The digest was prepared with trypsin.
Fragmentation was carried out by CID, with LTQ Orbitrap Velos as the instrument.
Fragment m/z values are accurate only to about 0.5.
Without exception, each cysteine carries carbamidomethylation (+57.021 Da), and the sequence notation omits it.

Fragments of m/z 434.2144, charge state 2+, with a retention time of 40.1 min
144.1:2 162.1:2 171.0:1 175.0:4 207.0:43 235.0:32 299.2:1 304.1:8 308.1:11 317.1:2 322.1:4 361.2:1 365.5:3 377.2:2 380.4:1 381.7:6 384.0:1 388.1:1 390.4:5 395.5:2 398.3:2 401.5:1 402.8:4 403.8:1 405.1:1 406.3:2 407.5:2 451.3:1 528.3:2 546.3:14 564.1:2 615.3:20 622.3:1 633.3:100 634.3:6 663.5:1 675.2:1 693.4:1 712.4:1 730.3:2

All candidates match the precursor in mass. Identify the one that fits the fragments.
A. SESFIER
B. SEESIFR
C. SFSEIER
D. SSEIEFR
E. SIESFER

The answer is C.

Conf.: very strong
Fragment matches:
  633.3 y_5
  207.0 a_2
  235.0 b_2
  615.3 y_5-H2O
  546.3 y_4
  308.1 y_5-H2O²⁺
  634.3 y_5+i
  381.7 y_6-H2O²⁺
  322.1 b_3
  175.0 y_1
  317.1 y_5²⁺